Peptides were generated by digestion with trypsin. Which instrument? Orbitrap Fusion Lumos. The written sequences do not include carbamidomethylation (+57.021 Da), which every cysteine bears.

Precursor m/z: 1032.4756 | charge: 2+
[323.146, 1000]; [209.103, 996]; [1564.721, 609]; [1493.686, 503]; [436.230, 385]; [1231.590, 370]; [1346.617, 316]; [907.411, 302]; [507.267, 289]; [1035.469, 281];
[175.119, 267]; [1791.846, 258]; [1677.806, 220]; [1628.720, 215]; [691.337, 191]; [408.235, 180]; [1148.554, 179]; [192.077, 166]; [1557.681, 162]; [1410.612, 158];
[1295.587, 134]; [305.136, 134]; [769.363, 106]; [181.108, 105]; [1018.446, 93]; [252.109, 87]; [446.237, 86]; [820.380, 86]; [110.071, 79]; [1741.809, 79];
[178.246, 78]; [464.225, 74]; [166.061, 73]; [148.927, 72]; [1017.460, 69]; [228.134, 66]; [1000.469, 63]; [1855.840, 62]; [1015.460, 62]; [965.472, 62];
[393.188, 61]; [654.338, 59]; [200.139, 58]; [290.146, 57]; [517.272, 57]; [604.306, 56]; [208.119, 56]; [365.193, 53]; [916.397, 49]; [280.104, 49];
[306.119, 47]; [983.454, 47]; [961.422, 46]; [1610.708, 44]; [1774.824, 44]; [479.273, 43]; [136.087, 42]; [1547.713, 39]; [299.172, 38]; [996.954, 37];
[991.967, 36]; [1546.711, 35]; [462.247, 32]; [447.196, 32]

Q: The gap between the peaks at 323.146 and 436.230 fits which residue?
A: The gap amounts to 113.084; the matching residue is leucine or isoleucine (L/I) at residue mass 113.084.

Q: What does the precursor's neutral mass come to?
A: 2062.937 Da, obtained as 2 × (m/z − 1.00728).

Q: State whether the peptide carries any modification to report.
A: Yes. Modification(s): oxidation on M8.

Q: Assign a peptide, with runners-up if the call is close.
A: AHNIAFDM[Oxidation]IQSESSAGVDR
Estimated confidence: confident
Other candidates: -

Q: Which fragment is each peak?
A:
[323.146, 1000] b3; [209.103, 996] b2; [1564.721, 609] y15-CH4SO; [1493.686, 503] y14-CH4SO; [436.230, 385] b4; [1231.590, 370] y12-CH4SO; [1346.617, 316] y13-CH4SO; [907.411, 302] y9; [507.267, 289] b5; [1035.469, 281] y10;
[175.119, 267] y1; [1791.846, 258] y17-CH4SO; [1677.806, 220] y16-CH4SO; [1628.720, 215] y15; [691.337, 191] y7; [408.235, 180] a4; [1148.554, 179] y11; [192.077, 166] ?; [1557.681, 162] y14; [1410.612, 158] y13;
[1295.587, 134] y12; [305.136, 134] b3-H2O; [769.363, 106] b7; [181.108, 105] a2; [1018.446, 93] y10-NH3; [252.109, 87] int HN; [446.237, 86] y4; [820.380, 86] y8; [110.071, 79] imm. H; [1741.809, 79] y16;
[178.246, 78] ?; [464.225, 74] ?; [166.061, 73] ?; [148.927, 72] ?; [1017.460, 69] y10-H2O; [228.134, 66] int NI; [1000.469, 63] ?; [1855.840, 62] y17; [1015.460, 62] ?; [965.472, 62] ?;
[393.188, 61] ?; [654.338, 59] b6; [200.139, 58] int NI-CO; [290.146, 57] y2; [517.272, 57] y5; [604.306, 56] y6; [208.119, 56] ?; [365.193, 53] int HNI; [916.397, 49] b8; [280.104, 49] ?;
[306.119, 47] b3-NH3; [983.454, 47] ?; [961.422, 46] ?; [1610.708, 44] y15-H2O; [1774.824, 44] ?; [479.273, 43] a5; [136.087, 42] ?; [1547.713, 39] ?; [299.172, 38] int NIA; [996.954, 37] y18^2+;
[991.967, 36] ?; [1546.711, 35] ?; [462.247, 32] ?; [447.196, 32] ?